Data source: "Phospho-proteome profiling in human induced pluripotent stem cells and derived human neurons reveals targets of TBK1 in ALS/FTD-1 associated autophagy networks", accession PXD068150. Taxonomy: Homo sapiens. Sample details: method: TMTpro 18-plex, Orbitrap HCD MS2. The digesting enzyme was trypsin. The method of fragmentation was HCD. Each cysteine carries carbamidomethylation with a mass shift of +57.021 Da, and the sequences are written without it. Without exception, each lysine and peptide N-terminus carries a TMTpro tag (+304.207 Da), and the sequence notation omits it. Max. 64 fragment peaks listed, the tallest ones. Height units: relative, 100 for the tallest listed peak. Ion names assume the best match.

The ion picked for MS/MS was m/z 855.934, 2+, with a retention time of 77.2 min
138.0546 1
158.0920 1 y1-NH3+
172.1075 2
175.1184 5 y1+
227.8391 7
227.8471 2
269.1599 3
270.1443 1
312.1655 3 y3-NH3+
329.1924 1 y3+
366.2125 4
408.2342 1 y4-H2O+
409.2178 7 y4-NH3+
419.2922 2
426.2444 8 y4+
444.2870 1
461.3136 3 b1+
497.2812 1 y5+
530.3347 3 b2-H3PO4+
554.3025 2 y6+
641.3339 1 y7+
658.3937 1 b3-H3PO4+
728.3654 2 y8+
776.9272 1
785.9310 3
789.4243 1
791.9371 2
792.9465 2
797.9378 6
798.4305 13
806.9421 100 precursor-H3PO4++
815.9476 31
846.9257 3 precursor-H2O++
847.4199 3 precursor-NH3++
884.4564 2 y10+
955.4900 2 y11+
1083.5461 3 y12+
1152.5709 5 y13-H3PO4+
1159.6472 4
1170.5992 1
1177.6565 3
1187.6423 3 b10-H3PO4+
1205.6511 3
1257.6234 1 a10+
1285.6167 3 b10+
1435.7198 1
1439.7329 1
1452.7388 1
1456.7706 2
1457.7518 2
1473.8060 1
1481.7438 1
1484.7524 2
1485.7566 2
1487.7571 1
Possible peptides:
#1 RS(ph)QAGVSSGAPPGR	0.99
Chemical formula: C61[13C]7H117N22[15N]2O25P; Calculated mass: 1709.8535 Da; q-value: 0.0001; Organism: Homo sapiens; Order taken from the database: G5-V6, P12-G13